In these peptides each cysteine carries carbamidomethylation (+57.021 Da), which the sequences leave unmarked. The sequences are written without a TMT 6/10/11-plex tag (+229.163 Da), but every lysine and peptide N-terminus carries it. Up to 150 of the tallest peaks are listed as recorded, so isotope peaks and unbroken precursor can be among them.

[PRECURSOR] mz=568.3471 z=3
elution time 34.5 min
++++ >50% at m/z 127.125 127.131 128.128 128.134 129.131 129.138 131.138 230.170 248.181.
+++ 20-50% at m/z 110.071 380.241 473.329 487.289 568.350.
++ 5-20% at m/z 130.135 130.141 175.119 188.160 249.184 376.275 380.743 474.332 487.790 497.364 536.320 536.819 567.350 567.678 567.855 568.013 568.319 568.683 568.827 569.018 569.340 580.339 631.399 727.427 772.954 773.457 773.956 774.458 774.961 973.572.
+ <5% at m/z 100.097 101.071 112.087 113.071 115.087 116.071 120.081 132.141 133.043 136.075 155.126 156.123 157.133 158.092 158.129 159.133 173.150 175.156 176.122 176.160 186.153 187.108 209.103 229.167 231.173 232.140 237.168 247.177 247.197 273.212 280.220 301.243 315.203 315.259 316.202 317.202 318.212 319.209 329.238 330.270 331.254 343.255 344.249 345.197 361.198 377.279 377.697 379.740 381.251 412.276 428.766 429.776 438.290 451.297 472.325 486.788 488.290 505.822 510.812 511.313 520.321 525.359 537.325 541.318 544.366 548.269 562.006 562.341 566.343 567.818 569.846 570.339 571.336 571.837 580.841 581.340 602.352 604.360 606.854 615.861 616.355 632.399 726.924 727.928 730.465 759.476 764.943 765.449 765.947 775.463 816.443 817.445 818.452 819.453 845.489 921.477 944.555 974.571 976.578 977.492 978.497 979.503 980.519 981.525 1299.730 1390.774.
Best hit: KGDVDVSAPK (99%)
Modifications: only the fixed ones
Monoisotopic mass: 1702.0234 Da
Share of listed intensity explained: 68%
Bonds covered: 7 of 9
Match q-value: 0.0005
Organism: Oreochromis niloticus
Observed mass: 1702.019 Da
Cleavage: one end was not made by the enzyme
Fragment assignments:
127.125 → reporter ion
127.131 → reporter ion
128.128 → reporter ion
128.134 → reporter ion
129.131 → reporter ion
129.138 → reporter ion
130.135 → reporter ion
130.141 → reporter ion
131.138 → reporter ion
132.141 → reporter ion isotope
230.170 → tag ion
231.173 → tag ion isotope
237.168 → y2^2+
316.202 → y4^2+
376.275 → y1
377.279 → y1 isotope
380.241 → b3^2+
380.743 → b3^2+ isotope
429.776 → b4^2+
473.329 → y2
474.332 → y2 isotope
487.289 → b5^2+
487.790 → b5^2+ isotope
488.290 → b5^2+ 2nd isotope
536.819 → b6^2+
537.325 → b6^2+ isotope
544.366 → y3
568.350 → parent^3+
568.683 → parent^3+ isotope
569.018 → parent^3+ 2nd isotope
571.336 → b7-18^2+
571.837 → b7-18^2+ isotope
580.339 → b7^2+
580.841 → b7^2+ isotope
581.340 → b7^2+ 2nd isotope
606.854 → b8-18^2+
615.861 → b8^2+
631.399 → y4
632.399 → y4 isotope
730.465 → y5
759.476 → b3
845.489 → y6
944.555 → y7
973.572 → b5
974.571 → b5 isotope

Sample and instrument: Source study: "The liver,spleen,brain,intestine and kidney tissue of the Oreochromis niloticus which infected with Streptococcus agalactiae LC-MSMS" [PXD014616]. Sample source (organism): Oreochromis niloticus niloticus. Digestion was done with trypsin. The peptide ions were fragmented by HCD; the mass spectrometer was Q Exactive.